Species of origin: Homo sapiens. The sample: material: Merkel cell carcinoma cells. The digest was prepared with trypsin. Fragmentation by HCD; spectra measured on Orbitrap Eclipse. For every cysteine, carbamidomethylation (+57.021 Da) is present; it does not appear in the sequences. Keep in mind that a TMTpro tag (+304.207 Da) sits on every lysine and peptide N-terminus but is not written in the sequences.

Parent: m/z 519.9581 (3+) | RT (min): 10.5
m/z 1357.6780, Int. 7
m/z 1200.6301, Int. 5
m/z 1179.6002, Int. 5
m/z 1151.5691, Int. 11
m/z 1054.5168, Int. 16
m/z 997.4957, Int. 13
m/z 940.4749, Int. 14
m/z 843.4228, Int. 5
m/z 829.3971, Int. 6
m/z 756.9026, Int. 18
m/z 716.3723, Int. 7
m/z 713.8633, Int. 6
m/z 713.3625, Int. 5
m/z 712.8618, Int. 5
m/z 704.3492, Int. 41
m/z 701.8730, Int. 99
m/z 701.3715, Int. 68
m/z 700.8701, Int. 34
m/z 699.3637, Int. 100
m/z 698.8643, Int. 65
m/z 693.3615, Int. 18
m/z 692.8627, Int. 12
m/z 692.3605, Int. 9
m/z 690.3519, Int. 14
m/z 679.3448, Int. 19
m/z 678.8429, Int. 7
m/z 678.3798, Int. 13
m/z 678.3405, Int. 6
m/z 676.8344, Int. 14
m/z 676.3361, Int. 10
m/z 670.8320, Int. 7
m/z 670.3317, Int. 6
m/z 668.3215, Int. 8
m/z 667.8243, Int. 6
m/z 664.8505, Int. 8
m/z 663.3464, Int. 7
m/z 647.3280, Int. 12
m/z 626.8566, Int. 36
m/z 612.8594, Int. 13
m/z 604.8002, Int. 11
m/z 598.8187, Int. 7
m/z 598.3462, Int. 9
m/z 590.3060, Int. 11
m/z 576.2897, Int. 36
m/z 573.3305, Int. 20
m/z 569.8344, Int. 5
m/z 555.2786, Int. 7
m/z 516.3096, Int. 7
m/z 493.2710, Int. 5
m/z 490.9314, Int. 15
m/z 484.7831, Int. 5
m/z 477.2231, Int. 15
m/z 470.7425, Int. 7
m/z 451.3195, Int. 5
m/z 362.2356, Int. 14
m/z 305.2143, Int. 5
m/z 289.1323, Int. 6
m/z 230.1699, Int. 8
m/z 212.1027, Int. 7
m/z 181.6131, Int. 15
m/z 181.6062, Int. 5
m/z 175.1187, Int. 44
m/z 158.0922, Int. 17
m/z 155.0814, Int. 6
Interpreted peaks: 175.1187 [y1 +R], 477.2231 [y5], 590.3060 [y6 +L], 647.3280 [y7 +G], 704.3492 [y8 +G], 493.2710 [y10++ +PR(me2)], 598.8187 [y13++ +PGG], 362.2356 [b1 +G], 516.3096 [b3 +PG], 573.3305 [b4 +G], 484.7831 [b8++], 569.8344 [b10++ +LG], 598.3462 [b11++ +G], 626.8566 [b12++ +G], 158.0922 [y1-NH3], 289.1323 [y2-NH3], 1179.6002 [y13-NH3], 212.1027 [internal-PGG], 305.2143 [whole tag]
Peptide candidates:
1. GPGGPR(me2)GGLGGGMR (confidence 80%)
Neutral mass: 1556.852 Da